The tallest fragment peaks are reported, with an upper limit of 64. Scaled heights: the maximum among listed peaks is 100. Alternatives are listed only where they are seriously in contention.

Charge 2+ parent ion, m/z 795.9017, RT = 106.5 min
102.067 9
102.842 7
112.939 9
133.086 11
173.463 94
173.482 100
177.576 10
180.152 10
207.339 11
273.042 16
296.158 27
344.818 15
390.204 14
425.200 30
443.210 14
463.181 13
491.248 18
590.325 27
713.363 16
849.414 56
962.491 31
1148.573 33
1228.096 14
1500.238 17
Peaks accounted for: 390.20 (y4), 491.25 (y5 +T), 590.33 (y6 +V), 849.41 (y8 +C[Carbamidomethyl]V), 962.49 (y9 +I), 1148.57 (y10 +W), 443.21 (b4), 296.16 (b3-18), 425.20 (b4-18)
Likeliest peptide: [Acetyl]-ALSEWIC[Carbamidomethyl]VVTGASR
Reliability: 90%
Other candidates: nothing close
Modified residues: acetylation on the N-terminus and carbamidomethylation on C7
Molecular formula: C69H111N19O22S
Calculated monoisotopic mass: 1589.7872 Da
Backbone bonds with an ion: 6 of 13
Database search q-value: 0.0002
Precursor neutral mass: 1589.789 Da
Order not fixed by the main ion series: A1-E4, C7-V8, G11-R14

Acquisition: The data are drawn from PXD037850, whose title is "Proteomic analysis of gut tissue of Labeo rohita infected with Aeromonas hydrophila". Species: Labeo rohita. Conditions of this sample: material: intestine tissue; treatment: vehicle (PBS injection); time: 48 hours post infection. Digestion enzyme: trypsin. Setup: Orbitrap Fusion, HCD.